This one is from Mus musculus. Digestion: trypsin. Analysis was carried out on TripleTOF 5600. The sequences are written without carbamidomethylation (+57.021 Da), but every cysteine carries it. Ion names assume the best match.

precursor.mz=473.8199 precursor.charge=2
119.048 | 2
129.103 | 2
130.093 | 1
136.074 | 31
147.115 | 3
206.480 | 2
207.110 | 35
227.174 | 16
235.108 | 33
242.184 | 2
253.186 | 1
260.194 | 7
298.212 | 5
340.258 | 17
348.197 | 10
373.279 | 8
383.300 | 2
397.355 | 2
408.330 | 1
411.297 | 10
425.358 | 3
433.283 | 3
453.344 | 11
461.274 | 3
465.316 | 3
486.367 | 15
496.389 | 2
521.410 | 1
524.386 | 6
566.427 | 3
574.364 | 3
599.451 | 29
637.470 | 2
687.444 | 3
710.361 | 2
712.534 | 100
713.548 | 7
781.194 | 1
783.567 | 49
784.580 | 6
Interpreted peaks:
129.103	y1-H2O
136.074	immonium Y
147.115	y1
207.110	a2
227.174	int(IL)
235.108	b2
242.184	y2-H2O
260.194	y2
298.212	int(AIL)
340.258	int(ILL)
348.197	b3
373.279	y3
411.297	int(AILL)
433.283	a4
453.344	int(ILLL)
461.274	b4
465.316	precursor-NH3²⁺
486.367	y4
574.364	b5
599.451	y5
687.444	b6
712.534	y6
783.567	y7
Proposed sequence: YAILLLLK, low, 50%; alternatively YALLLLLK, low, 50%
Leucine and isoleucine cannot be told apart here.